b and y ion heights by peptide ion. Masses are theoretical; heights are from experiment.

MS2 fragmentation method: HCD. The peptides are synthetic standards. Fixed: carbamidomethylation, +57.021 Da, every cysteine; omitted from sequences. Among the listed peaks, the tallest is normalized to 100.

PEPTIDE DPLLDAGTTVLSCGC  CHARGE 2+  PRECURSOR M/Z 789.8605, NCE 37
179.048 100 y1
213.087 13 b2
236.070 75 y2
326.171 37 b3
396.101 41 y3
439.255 29 b4
483.133 10 y4
554.282 18 b5
596.217 5 y5
625.319 19 b6
682.341 9 b7
783.388 5 b8
884.436 6 b9
983.504 4 b10

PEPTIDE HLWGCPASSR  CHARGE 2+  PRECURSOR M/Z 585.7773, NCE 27
175.119 1 y1
251.150 72 b2
420.220 1 y4
437.230 10 b3
494.251 1 b4
517.273 8 y5
654.282 3 b5
677.304 3 y6
734.325 26 y7
920.404 100 y8
1033.488 16 y9

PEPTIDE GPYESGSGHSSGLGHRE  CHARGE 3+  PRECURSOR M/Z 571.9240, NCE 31
155.081 38 b2
318.145 18 b3
421.709 3 y8^2
436.680 2 b9^2
447.187 8 b4
480.196 1 b10^2
490.239 4 y9^2
534.219 2 b5
590.776 31 y12^2
634.292 100 y13^2
698.814 67 y14^2
755.379 10 y7
780.345 77 y15^2
842.411 14 y8
979.470 2 y9
1036.492 2 y10